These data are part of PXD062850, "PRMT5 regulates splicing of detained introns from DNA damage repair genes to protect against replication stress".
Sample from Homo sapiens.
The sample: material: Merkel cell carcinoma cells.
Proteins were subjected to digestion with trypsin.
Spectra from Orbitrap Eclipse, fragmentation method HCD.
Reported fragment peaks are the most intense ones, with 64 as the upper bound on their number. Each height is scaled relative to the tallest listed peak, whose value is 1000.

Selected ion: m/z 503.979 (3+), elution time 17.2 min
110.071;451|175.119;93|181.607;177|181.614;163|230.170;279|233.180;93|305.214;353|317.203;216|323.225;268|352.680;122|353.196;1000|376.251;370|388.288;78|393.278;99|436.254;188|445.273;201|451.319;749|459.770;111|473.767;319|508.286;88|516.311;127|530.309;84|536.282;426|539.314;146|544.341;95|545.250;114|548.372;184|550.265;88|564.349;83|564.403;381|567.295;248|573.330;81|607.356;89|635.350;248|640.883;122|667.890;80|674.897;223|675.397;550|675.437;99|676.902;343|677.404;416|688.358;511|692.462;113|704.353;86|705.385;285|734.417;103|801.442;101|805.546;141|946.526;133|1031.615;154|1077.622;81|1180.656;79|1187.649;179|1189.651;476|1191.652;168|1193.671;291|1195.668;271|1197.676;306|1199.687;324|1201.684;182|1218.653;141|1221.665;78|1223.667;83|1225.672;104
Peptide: [TMTpro]-REDIQLK[TMTpro]
Confidence in the match: 98%
Modified residues: a TMTpro tag on the N-terminus and a TMTpro tag on K7
Chemical formula: C54[13C]14H118N14[15N]4O19
Calculated mass: 1508.9172 Da
Share of listed intensity explained: 32%
Cleavages seen: 4 of 6
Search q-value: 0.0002
Protein match: Torsin-1B (TOR1B, O14657)
Residues whose order the peaks leave open: R1-D3
Assignments: {"305.214": "cleaved tag", "353.196": "b3++", "451.319": "y1", "473.767": "b5++", "516.311": "y6-H2O++", "530.309": "b6++", "564.403": "y2", "573.330": "b2-NH3", "675.437": "y3-NH3", "688.358": "b3-NH3", "692.462": "y3", "705.385": "b3", "801.442": "b4-NH3", "805.546": "y4", "946.526": "b5"}